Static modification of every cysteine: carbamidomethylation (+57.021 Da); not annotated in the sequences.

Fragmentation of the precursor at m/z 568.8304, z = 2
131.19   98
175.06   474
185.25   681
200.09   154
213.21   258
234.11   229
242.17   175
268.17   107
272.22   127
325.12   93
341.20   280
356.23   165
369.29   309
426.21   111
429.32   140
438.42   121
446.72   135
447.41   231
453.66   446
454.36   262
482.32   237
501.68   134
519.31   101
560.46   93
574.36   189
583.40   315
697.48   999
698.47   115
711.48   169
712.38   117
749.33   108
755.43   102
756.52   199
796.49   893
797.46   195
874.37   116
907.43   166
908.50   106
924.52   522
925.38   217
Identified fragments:
- y1+, 175.06
- y3+, 369.29
- y4+, 482.32
- y5+, 583.40
- y6+, 697.48
- y7+, 796.49
- y8+, 924.52
- y9++, 519.31
- b2+, 213.21
- b3+, 341.20
- a2+, 185.25
- y6+ 13C, 698.47
- y7+ 13C, 797.46
- y8+ 13C, 925.38
Leading candidate: VLQVNTLGHR [high]
Modified residues: none
Monoisotopic mass: 1135.6462 Da
Precursor mass error: +0.0 ppm
Bonds covered: 8 of 9
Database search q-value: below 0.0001
Order taken from the database: G8-H9

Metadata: Species: Mycolicibacterium smegmatis. Recorded for this sample: material: whole cells; medium: Middlebrook 7H9; time: mid-exponential phase (OD600 0.8); genotype: wild type. Proteolysis: trypsin. Tandem mass spectra were obtained on Orbitrap Fusion. Fragment masses are of low resolution, good to about 0.5 m/z.